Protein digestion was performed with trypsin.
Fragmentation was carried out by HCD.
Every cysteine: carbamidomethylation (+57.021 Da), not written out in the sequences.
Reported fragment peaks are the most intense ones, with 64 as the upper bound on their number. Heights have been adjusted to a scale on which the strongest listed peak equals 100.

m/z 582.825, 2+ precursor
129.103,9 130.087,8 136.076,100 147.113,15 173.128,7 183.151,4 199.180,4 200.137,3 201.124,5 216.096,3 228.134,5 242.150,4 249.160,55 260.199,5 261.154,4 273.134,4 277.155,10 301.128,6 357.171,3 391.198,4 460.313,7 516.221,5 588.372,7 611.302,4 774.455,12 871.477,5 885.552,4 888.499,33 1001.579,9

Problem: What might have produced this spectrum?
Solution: YLNWQSILK (secure, 99%)

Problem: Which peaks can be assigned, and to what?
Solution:
* 147.113 = y1
* 260.199 = y2
* 460.313 = y4
* 588.372 = y5
* 774.455 = y6
* 888.499 = y7
* 1001.579 = y8
* 277.155 = b2
* 391.198 = b3
* 129.103 = y1-H2O
* 130.087 = y1-NH3
* 249.160 = a2
* 173.128 = int. SI-CO
* 201.124 = int. SI
* 216.096 = int. QS
* 228.134 = int. LN
* 273.134 = int. NW-CO
* 301.128 = int. NW
* 516.221 = int. NWQS
* 136.076 = imm Y